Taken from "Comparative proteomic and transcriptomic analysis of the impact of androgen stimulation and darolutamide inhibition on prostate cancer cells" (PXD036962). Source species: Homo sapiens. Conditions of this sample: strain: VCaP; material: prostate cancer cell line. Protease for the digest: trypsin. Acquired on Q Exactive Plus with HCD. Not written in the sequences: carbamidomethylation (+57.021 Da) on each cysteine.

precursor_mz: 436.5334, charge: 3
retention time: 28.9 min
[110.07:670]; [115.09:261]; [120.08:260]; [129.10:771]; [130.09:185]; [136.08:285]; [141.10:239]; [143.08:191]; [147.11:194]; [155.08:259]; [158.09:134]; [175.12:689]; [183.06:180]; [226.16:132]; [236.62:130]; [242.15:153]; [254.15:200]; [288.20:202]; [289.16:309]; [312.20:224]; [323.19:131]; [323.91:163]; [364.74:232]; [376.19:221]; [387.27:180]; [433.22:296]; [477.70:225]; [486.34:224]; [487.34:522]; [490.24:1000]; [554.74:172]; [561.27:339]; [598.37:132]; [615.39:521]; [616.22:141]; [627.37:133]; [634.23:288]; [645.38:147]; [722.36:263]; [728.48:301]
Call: M[+15.9949]FHDSLAGGSGGR
How sure: 99%
Modifications: oxidation on M1
Calculated mass: 1306.5724 Da
Share of listed intensity explained: 41%
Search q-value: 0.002
Protein: Integrator complex subunit 5 (INTS5, Q6P9B9)
Position in protein: 316-328
Species: Homo sapiens
Observed mass: 1306.578 Da
Assignments:
* 110.07 = imm H
* 120.08 = imm F
* 158.09 = y1-NH3
* 175.12 = y1
* 236.62 = y6-H2O 2+
* 242.15 = internal LAG
* 289.16 = y3
* 376.19 = y4
* 433.22 = y5
* 490.24 = y6
* 561.27 = y7
* 616.22 = b5-H2O
* 634.23 = b5